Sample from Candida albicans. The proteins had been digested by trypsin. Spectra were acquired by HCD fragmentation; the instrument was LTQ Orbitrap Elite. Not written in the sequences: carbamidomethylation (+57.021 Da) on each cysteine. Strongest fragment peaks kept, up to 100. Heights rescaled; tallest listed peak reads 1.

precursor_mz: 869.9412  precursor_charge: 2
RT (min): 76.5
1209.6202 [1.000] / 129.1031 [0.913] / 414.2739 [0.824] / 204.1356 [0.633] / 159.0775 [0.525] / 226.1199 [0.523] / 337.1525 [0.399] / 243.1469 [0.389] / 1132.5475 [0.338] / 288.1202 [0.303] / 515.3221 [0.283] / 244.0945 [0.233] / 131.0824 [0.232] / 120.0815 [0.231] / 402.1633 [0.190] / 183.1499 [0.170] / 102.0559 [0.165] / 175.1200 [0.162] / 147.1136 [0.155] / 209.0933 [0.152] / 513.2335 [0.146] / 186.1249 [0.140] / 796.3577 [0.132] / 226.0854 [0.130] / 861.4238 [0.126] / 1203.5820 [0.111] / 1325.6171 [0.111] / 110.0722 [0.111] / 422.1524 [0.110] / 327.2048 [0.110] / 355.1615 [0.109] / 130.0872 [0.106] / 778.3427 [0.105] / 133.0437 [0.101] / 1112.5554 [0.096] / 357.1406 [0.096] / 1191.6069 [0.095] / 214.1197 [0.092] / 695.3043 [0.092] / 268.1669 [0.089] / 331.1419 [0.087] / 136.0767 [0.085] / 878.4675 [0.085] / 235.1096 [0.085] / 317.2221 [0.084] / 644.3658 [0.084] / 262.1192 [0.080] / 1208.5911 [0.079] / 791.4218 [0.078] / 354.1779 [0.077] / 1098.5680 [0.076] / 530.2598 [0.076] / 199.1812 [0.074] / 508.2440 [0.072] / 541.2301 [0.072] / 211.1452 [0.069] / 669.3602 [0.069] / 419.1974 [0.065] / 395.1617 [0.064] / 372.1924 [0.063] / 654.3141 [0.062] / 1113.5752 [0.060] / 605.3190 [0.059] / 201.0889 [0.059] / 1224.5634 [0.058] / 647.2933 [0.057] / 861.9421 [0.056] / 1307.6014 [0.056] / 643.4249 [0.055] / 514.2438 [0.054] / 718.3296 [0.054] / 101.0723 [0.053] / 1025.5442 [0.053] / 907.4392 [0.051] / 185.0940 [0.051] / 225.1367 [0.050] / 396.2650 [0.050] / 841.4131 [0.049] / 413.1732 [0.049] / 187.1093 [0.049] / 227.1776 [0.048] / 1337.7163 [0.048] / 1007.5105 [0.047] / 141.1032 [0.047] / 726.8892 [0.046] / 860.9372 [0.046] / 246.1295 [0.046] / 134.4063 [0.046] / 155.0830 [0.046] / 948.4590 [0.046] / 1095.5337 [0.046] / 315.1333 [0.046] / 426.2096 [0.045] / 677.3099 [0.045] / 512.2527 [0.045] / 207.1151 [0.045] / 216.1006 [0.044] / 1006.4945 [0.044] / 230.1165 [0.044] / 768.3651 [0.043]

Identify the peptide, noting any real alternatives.
SAENKPSFSFETPIGK (prob. 0.99)

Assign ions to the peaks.
102.0559 imm E
120.0815 imm F
129.1031 y1-H2O
130.0872 y1-NH3
131.0824 a2
147.1136 y1
159.0775 b2
183.1499 int. PI-CO
185.0940 int. PS
186.1249 y2-H2O
187.1093 y2-NH3
201.0889 int. AE
204.1356 y2
207.1151 int. SF-CO
211.1452 int. PI
216.1006 int. EN-CO
226.0854 int. EN-H2O
235.1096 int. SF
243.1469 int. NK
244.0945 int. EN
268.1669 int. PIG
288.1202 b3
315.1333 int. AEN
317.2221 y3
354.1779 int. ENK-H2O
372.1924 int. ENK
396.2650 y4-H2O
402.1633 b4
414.2739 y4
419.1974 int. PSFS
512.2527 b5-H2O
513.2335 b5-NH3
515.3221 y5
530.2598 b5
605.3190 y11++
644.3658 y6
669.3602 y12++
695.3043 int. PSFSFE
860.9372 p-H2O++
861.4238 b8
878.4675 y8
948.4590 b9
1025.5442 y9
1095.5337 y10-NH3
1112.5554 y10
1191.6069 y11-H2O
1209.6202 y11
1224.5634 b11
1307.6014 b12-H2O
1325.6171 b12
1337.7163 y12
Apparently also in the isolation window: FNCIAPGAIGGTEGMSR, charge 2, m/z 869.41; its peaks: y1 175.1200, b2 262.1192, b3 422.1524, y9 907.4392, y12 1132.5475, y13 1203.5820